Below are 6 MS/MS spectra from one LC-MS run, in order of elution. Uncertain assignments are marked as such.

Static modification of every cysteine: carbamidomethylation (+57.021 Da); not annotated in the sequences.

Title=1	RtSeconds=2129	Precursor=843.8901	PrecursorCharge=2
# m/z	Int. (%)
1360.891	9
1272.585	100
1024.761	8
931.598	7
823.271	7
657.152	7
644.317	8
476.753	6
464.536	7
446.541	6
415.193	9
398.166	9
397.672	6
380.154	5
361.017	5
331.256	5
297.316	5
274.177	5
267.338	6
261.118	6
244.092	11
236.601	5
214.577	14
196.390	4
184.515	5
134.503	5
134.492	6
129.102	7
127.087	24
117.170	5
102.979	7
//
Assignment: NEK(ac)PLTSDDHCSLK isolated at M+1
Chance of being right: 60%
Could also be: nothing close
Neutral mass: 1685.766 Da (M+1 peak)
Assigned peaks: y5 (644.317); y11 (1272.585); b2 (244.092); y1-H2O (129.102)

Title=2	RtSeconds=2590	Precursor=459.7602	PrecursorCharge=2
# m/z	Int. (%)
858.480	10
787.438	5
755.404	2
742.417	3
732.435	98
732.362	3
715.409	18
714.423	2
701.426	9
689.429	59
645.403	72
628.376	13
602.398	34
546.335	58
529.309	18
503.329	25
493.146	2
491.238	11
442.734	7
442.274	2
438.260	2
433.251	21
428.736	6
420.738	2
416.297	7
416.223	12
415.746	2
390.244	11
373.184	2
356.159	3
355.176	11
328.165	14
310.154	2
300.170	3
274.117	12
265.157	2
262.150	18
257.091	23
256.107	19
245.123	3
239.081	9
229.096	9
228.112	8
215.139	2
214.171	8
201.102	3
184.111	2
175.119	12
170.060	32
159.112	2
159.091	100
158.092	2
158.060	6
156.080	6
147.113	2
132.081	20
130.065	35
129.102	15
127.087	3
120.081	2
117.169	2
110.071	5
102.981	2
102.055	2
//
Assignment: WSVLK(carb)SR
Chance of being right: 90%
Could also be: nothing close
Matched intensity: 54% | Bond coverage: 6 of 6 | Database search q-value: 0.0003 | Protein: Cytochrome c1, heme protein, mitochondrial (Cyc1, Q9D0M3) | Organism: Mus musculus | Neutral mass: 917.506 Da
Assigned peaks: y1 (175.119); y2 (262.150); y3 (433.251); y4 (546.335); y5 (645.403); y6 (732.435); b2 (274.117); b3 (373.184); y1-NH3 (158.092); y2-NH3 (245.123); y3-NH3 (416.223); y4-NH3 (529.309); y4-NH3++ (265.157); y5-NH3 (628.376); y6-H2O (714.423); y6-NH3 (715.409); b2-H2O (256.107); b3-H2O (355.176); immonium W (159.091)

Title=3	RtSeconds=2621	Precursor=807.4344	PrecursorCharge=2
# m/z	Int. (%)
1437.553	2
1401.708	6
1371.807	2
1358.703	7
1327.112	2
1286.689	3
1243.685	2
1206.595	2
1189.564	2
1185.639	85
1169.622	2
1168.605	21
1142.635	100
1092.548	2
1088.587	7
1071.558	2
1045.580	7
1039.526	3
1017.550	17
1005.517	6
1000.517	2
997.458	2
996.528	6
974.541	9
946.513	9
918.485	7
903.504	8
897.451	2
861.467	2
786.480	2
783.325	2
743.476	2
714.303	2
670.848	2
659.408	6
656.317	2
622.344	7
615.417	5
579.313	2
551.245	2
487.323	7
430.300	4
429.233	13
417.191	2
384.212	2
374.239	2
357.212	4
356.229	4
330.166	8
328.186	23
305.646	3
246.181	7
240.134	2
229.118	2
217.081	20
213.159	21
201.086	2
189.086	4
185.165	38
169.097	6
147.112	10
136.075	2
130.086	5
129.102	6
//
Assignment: VLDTPAACQK(carb)LQVK
Chance of being right: 80%
Could also be: nothing close
Neutral mass: 1612.854 Da
Assigned peaks: y1 (147.112); y2 (246.181); y3 (374.239); y4 (487.323); y6 (786.480); y7 (946.513); y8 (1017.550); y9 (1088.587); y10 (1185.639); y11 (1286.689); y12 (1401.708); b2 (213.159); b3 (328.186); b4 (429.233); y1-H2O (129.102); y1-NH3 (130.086); y3-H2O (356.229); y3-NH3 (357.212); y8-NH3 (1000.517); y9-NH3 (1071.558); y10-NH3 (1168.605); b6-H2O (579.313); a2 (185.165); int. PA (169.097); int. DT-CO (189.086); int. DT (217.081); int. LD (229.118); int. PAA (240.134); int. LDT (330.166)

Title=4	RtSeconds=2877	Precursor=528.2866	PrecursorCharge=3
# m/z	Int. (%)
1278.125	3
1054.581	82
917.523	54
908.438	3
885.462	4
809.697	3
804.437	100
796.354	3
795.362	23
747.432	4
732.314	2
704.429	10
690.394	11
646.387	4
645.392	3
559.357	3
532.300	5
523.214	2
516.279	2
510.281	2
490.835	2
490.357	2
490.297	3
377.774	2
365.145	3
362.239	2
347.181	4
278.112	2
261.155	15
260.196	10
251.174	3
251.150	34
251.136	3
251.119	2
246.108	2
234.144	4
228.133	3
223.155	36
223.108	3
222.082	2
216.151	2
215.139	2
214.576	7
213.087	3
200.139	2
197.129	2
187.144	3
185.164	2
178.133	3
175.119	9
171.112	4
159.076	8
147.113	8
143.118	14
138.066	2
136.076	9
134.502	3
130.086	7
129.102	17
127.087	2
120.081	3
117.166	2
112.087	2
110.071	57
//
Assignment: SASYNLSLTLQK(ac)SK isolated at M+1
Chance of being right: 85%
Could also be: nothing close
Matched intensity: 12% | Bond coverage: 6 of 13 | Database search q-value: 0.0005 | Protein: LIM domain-binding protein 3 (Ldb3, Q9JKS4) | Organism: Mus musculus | Neutral mass: 1581.838 Da (M+1 peak)
Assigned peaks: y1 (147.113); y2 (234.144); y5 (645.392); b2 (159.076); b3 (246.108); b5 (523.214); y1-H2O (129.102); y1-NH3 (130.086); immonium Y (136.076); immonium K(ac) (143.118)

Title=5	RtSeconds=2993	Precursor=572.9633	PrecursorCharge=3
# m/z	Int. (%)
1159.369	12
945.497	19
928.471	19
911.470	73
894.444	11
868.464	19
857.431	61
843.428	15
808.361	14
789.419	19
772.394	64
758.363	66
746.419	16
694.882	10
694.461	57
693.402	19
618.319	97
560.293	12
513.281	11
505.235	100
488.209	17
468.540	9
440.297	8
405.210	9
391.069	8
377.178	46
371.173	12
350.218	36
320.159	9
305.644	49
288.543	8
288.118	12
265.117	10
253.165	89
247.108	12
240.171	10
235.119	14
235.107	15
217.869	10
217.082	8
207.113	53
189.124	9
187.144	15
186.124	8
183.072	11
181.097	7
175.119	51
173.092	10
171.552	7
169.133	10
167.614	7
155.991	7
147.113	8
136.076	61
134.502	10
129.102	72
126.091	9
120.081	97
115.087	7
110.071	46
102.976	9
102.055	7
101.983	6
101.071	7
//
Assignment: LVHYMNVAK(ac)IQSDR isolated at M+1
Chance of being right: 45%
Could also be: LVHYMNVAK(ac)LQSDR isolated at M+1 45%
These differ only by I and L, which have the same mass.
Neutral mass: 1715.868 Da (M+1 peak)
Assigned peaks (best match): y1 (175.119); y3 (377.178); y4 (505.235); y5 (618.319); b3 (350.218); b4 (513.281); b6 (758.363); b7 (857.431); b8 (928.471); y4-NH3 (488.209); b6-NH3++ (371.173); immonium Q (101.071); immonium H (110.071); immonium K(ac)-NH3 (126.091); immonium Y (136.076)

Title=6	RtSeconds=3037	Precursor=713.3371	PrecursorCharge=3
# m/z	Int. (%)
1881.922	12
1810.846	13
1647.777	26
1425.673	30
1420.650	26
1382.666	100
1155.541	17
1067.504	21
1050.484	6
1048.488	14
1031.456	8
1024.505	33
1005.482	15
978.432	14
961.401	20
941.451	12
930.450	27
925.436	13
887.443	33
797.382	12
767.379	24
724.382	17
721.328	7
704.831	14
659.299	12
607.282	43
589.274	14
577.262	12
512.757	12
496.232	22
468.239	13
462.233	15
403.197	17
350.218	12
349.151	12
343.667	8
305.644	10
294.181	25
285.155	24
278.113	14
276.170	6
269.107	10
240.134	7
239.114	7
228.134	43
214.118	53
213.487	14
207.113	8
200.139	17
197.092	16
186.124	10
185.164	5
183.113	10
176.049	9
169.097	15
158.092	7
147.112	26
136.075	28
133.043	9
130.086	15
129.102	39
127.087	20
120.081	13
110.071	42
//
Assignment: VNAYNLSDNVYK(ac)HDWEK isolated at M+1
Chance of being right: 85%
Could also be: nothing close
Matched intensity: 24% | Bond coverage: 5 of 16 | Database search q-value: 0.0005 | Protein: Nebulin (Neb, A0A571BF58) | Organism: Mus musculus | Neutral mass: 2136.989 Da (M+1 peak)
Assigned peaks: y1 (147.112); y3 (462.233); y4 (577.262); b2 (214.118); b3 (285.155); y1-H2O (129.102); y1-NH3 (130.086); y5-NH3++ (349.151); b2-NH3 (197.092); a2 (186.124); immonium H (110.071); immonium Y (136.075)

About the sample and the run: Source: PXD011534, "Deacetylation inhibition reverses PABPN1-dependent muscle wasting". The biological source of the sample is Mus musculus. Experimental condition: genotype: PABPN1 knockdown (shRNA); extract: acetyl-lysine peptide enrichment. Protease for the digest: trypsin. Mass spectrometer used: Q Exactive.